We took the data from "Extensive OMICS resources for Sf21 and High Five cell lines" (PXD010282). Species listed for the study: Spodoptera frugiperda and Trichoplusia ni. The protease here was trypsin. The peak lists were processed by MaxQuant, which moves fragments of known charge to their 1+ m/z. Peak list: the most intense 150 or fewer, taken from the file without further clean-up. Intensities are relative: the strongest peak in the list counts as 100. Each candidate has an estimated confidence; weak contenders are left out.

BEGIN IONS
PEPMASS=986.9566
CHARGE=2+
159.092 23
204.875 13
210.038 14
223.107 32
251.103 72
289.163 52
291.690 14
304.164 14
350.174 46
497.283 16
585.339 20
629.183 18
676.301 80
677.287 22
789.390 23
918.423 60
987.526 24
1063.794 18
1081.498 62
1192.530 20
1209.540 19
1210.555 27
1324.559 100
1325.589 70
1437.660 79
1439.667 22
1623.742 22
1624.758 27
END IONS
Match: SYVWLDQYEISQGDNR
How sure: 0.99
Mods: none; Chemical formula: C87H125N23O30; Monoisotopic mass: 1971.8963 Da; Precursor error: +1.2 ppm; Intensity explained: 71%; Bonds covered: 10 of 15; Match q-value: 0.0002
Peaks accounted for: 289.163 (y2), 676.301 (y6), 789.390 (y7), 918.423 (y8), 1081.498 (y9), 1209.540 (y10), 1324.559 (y11), 1437.660 (y12), 1623.742 (y13), 251.103 (b2), 350.174 (b3), 1192.530 (y10-NH3), 223.107 (a2), 159.092 (immonium W), 1624.758 (y13 13C)